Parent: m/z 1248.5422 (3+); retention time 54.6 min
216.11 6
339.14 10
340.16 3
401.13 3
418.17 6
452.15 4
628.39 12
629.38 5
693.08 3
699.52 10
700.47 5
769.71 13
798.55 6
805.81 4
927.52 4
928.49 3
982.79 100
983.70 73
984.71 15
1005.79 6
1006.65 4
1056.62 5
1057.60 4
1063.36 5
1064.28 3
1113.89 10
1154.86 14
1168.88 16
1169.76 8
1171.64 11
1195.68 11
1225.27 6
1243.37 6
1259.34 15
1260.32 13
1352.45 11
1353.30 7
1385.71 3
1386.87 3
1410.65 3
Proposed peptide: TNSDYEDTDGEGAYTDREGGPQDVDEEVAPTALAR
Conf.: probable, 90%
Alternative assignments: none found
PTMs: none
Molecular formula: C153H231N43O67
Theoretical neutral mass: 3742.5990 Da
Bonds covered: 13 of 34
Source protein: Tight junction protein ZO-3 (Tjp3, Q9QXY1)
Organism: Mus musculus
Measured neutral mass: 3742.605 Da
Order taken from the database: T1-N2, S3-D4, Y5-D9, G10-E11, G12-Y14, R17-Q22, D23-V24, P30-R35
Fragment annotation:
216.11  b2
401.13  b4-NH3
418.17  b4
628.39  y6
629.38  y6 M+1
699.52  y7
700.47  y7 M+1
798.55  y8
982.79  b27³⁺
1005.79  y19²⁺
1056.62  y10
1057.60  y10 M+1
1063.36  y20²⁺
1113.89  y21²⁺
1171.64  y11
1259.34  y24²⁺
1352.45  y26²⁺
1385.71  y13
1386.87  y13 M+1

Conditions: organism=Mus musculus. Conditions of this sample: strain: TX1072 female embryonic stem cell line or derived clone; material: embryonic stem cell nuclear extract; extract: anti-FLAG immunoprecipitation, on-bead digest. The peptides result from digestion with trypsin. Precursors were fragmented using HCD; instrument: Orbitrap Fusion. Fragment tolerance: 0.5 m/z.